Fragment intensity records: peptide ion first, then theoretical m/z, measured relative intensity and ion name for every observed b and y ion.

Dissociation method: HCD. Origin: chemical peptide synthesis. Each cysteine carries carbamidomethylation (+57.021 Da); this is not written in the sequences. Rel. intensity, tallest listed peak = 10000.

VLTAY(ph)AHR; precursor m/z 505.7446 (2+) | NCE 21
[175.12, 400] <y1>
[213.16, 3701] <b2>
[312.18, 200] <y2>
[314.21, 800] <b3>
[383.21, 400] <y3>
[399.67, 6201] <y6++>
[456.21, 2700] <y7++>
[626.24, 1300] <y4>
[628.27, 200] <b5>
[697.28, 2200] <y5>
[798.33, 10000] <y6>
[836.37, 300] <b7>
[911.41, 300] <y7>

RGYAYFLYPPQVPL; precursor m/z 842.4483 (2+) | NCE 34
[132.10, 100] <y1>
[229.15, 10000] <y2>
[328.22, 500] <y3>
[436.23, 200] <b7++>
[517.76, 100] <b8++>
[553.33, 100] <y5>
[611.29, 300] <b5>
[650.39, 1801] <y6>
[758.36, 600] <b6>
[871.45, 1700] <b7>
[1034.51, 4800] <b8>
[1356.67, 1100] <b11>
[1455.74, 900] <b12>

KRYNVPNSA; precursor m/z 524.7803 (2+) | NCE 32
[177.09, 2400] <y2>
[285.20, 300] <b2>
[291.13, 600] <y3>
[331.19, 700] <b5++>
[379.72, 1400] <b6++>
[388.18, 4700] <y4>
[436.74, 1600] <b7++>
[480.26, 1600] <b8++>
[487.25, 300] <y5>
[562.31, 2200] <b4>
[661.38, 10000] <b5>
[758.43, 500] <b6>
[872.47, 3201] <b7>
[920.46, 1700] <y8>

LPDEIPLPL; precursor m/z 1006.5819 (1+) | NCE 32
[211.14, 1300] <b2>
[229.15, 9702] <y2>
[326.17, 800] <b3>
[342.24, 400] <y3>
[439.29, 1700] <y4>
[455.21, 10000] <b4>
[568.30, 3999] <b5>
[665.35, 2000] <b6>
[778.43, 1400] <b7>

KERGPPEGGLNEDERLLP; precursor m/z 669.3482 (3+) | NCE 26
[116.07, 7385] <y1>
[229.15, 769] <y2>
[258.14, 462] <b2>
[284.66, 462] <b5++>
[397.71, 1385] <b7++>
[414.25, 462] <b3>
[454.73, 1231] <b9++>
[511.27, 4155] <b10++>
[568.30, 2154] <b11++>
[627.38, 769] <y5>
[632.82, 2154] <b12++>
[690.33, 1692] <b13++>
[742.41, 2154] <y6>
[768.39, 616] <y14++>
[794.42, 616] <b7>
[832.90, 769] <b15++>
[871.45, 1538] <y7>
[874.95, 1231] <y16++>
[889.45, 3231] <b16++>
[939.47, 1077] <y17++>
[945.99, 10000] <b17++>
[985.49, 2770] <y8>

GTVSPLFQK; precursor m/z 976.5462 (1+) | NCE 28
[258.14, 600] <b3>
[275.17, 1200] <y2>
[345.18, 800] <b4>
[422.24, 3501] <y3>
[442.23, 400] <b5>
[535.32, 200] <y4>
[555.31, 900] <b6>
[632.38, 10000] <y5>
[702.38, 2100] <b7>
[719.41, 3601] <y6>
[818.48, 700] <y7>
[830.44, 1100] <b8>